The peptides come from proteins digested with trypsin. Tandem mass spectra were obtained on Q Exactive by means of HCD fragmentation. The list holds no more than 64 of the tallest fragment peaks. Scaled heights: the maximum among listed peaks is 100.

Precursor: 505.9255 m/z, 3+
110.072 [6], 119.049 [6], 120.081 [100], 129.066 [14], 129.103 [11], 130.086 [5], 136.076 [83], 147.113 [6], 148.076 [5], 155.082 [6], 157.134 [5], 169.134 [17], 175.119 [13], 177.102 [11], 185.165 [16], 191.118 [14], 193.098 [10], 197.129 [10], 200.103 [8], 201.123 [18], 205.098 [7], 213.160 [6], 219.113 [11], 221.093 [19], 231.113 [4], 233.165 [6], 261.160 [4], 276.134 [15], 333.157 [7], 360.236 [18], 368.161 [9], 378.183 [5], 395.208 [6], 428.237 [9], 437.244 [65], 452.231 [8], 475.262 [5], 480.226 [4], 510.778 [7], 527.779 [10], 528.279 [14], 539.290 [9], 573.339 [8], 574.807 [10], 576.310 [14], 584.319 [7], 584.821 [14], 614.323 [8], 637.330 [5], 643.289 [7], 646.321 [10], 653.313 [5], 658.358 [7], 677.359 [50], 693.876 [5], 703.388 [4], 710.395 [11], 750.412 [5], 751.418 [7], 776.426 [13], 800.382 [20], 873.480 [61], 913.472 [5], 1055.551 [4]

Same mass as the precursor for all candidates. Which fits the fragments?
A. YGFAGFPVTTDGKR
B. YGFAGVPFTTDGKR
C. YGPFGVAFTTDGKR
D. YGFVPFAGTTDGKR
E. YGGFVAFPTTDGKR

Choice A (YGFAGFPVTTDGKR). b and y ions matched in the spectrum: 14 for A, 10 for B, 6 for C, 8 for D and 6 for E.

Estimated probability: 0.99
What each peak is: immonium F (120.081); immonium Y (136.076); y8++ (437.244); y8 (873.480); y6 (677.359); b2 (221.093); VT internal (201.123); y3 (360.236); PV-CO internal (169.134); GFA internal (276.134); AG internal (129.066); FA-CO internal (191.118); y5 (576.310); y1 (175.119); y7 (776.426); GF-CO internal (177.102); FA internal (219.113); a2 (193.098); y11++ (574.807); PV internal (197.129); b3 (368.161); y10++ (539.290); y8-H2O++ (428.237); b6 (643.289); GF internal (205.098); GFAG internal (333.157); y9++ (510.778); y4 (475.262)